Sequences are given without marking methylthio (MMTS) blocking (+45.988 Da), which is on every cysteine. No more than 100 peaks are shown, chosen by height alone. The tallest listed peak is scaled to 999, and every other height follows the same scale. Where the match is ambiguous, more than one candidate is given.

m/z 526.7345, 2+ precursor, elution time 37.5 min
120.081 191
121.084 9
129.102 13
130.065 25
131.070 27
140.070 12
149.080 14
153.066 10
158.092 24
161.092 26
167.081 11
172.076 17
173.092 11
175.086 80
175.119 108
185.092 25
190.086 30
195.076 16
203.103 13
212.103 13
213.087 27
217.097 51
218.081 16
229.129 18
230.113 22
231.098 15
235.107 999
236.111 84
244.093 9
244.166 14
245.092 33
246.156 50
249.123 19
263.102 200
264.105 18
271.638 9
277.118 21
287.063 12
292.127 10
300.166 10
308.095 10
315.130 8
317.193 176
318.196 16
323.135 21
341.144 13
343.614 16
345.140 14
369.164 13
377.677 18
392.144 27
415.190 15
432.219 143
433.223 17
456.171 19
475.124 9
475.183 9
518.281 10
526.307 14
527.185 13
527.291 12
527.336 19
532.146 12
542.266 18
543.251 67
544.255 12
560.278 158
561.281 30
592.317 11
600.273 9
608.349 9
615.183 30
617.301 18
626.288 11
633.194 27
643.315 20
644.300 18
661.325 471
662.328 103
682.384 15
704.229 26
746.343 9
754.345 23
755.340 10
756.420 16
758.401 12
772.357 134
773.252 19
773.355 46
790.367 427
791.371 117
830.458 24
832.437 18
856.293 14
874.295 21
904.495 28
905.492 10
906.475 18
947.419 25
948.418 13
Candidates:
- DFETQDAAR	99%
Precursor mass error: -2.5 ppm
Matched intensity: 79%
Bond coverage: 7 of 8
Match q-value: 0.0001
Neutral mass: 1051.454 Da
Annotated peaks:
- a2, 235.107
- y6, 661.325
- y7, 790.367
- b2, 263.102
- imm. F, 120.081
- y3, 317.193
- y5, 560.278
- y4, 432.219
- y7-H2O, 772.357
- y7 M+1, 791.371
- y1, 175.119
- y6 M+1, 662.328
- a2 M+1, 236.111
- y5-NH3, 543.251
- y2, 246.156
- y7-H2O M+1, 773.355
- b2-H2O, 245.092
- y5 M+1, 561.281
- b3, 392.144
- internal ET-H2O, 213.087
- y1-NH3, 158.092
- internal TQ, 230.113
- internal FE, 277.118
- y6-H2O, 643.315
- internal FE-CO, 249.123
- b2 M+1, 264.105
- y2-NH3, 229.129
- y6-NH3, 644.300
- y5-H2O, 542.266
- y4 M+1, 433.223
- y3 M+1, 318.196
- internal ET, 231.098
- y4-NH3, 415.190
- internal TQD, 345.140
- internal ET-CO, 203.103
- internal TQ-H2O, 212.103
- y5-NH3 M+1, 544.255
- y3-NH3, 300.166
- imm. F M+1, 121.084
- internal QD, 244.093
- b4-H2O, 475.183
- y5-H2O²⁺, 271.638
- internal QDA, 315.130

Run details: Sample from Marchantia polymorpha. The enzyme used for digestion was trypsin. The measurements used Orbitrap Exploris 480 as the mass spectrometer and HCD for fragmentation.